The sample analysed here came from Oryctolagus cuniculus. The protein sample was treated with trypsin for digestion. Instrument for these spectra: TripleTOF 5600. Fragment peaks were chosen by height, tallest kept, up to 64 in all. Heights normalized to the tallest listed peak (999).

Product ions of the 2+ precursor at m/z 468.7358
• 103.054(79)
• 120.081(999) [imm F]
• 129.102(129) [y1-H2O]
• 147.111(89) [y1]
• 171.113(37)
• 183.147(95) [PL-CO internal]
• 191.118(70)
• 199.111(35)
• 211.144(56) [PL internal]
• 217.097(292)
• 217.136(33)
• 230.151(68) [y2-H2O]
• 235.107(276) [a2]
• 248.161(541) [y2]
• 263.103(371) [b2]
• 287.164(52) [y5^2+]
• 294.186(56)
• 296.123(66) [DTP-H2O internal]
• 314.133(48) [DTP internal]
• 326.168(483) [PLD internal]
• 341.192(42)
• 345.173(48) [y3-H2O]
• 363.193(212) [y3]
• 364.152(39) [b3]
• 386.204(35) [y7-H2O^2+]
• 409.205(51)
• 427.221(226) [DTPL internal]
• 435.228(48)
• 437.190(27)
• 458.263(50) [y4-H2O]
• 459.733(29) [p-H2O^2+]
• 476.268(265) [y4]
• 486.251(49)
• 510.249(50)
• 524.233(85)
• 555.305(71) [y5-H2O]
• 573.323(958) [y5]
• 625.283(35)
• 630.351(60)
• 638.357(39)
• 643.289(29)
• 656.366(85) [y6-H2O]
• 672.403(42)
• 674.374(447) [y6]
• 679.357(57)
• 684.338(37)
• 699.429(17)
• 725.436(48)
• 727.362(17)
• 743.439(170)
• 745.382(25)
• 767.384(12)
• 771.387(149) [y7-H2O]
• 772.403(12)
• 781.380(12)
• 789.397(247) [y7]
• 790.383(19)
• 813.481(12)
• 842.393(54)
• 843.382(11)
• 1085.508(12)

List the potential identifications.
FDTPLDTK (high, 99%)

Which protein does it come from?
Lysosomal alpha-mannosidase (A0A5F9DR50), residues 788 to 795 (shared; other genes: 13).

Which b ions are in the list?
b2 and b3.

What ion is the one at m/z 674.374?
At m/z 674.374: y6, corresponding to the last 6 residues (TPLDTK), charge 1+.

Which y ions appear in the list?
y1, y2, y3, y4, y5, y6 and y7.